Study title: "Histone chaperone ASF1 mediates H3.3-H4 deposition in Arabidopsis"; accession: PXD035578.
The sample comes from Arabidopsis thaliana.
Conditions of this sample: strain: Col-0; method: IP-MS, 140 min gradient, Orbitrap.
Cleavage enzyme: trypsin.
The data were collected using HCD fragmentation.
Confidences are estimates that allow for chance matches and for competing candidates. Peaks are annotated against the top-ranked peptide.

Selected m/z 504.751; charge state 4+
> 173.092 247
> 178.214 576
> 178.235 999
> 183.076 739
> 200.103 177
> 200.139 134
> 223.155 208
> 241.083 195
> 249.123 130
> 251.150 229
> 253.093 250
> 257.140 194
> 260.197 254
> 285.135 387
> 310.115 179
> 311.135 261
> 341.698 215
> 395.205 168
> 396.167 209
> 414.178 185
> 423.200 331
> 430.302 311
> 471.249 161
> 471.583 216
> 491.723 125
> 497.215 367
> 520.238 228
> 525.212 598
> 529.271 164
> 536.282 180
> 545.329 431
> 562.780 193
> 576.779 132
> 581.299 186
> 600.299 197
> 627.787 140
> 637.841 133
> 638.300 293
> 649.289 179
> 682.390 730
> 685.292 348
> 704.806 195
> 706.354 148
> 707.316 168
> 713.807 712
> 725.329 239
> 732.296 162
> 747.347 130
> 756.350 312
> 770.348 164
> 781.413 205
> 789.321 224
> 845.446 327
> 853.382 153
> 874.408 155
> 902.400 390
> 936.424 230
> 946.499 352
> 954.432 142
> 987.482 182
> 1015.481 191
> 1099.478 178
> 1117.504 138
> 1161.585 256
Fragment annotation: y2 at 260.197, y4 at 430.302, y5 at 545.329, y6 at 682.390, y6^2+ at 341.698, y7 at 845.446, y8 at 946.499, y10 at 1161.585, y10^2+ at 581.299, y11^2+ at 637.841, y12^3+ at 471.249, y9-NH3^2+ at 529.271, b2-H2O at 183.076, b3-H2O at 311.135, a2 at 173.092, int HDG at 310.115, int EFH-H2O at 396.167, int EFH at 414.178, int HDGL at 423.200, y12^3+ isotope at 471.583
Hits:
  EAQEFHLSQTYHDGLLK [very strong]
Modified residues: none | Elemental formula: C90H134N24O29 | Intensity explained: 35% | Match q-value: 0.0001 | Precursor neutral mass: 2014.975 Da | Order taken from the database: E1-F5, S8-Q9, G14-L15, L16-K17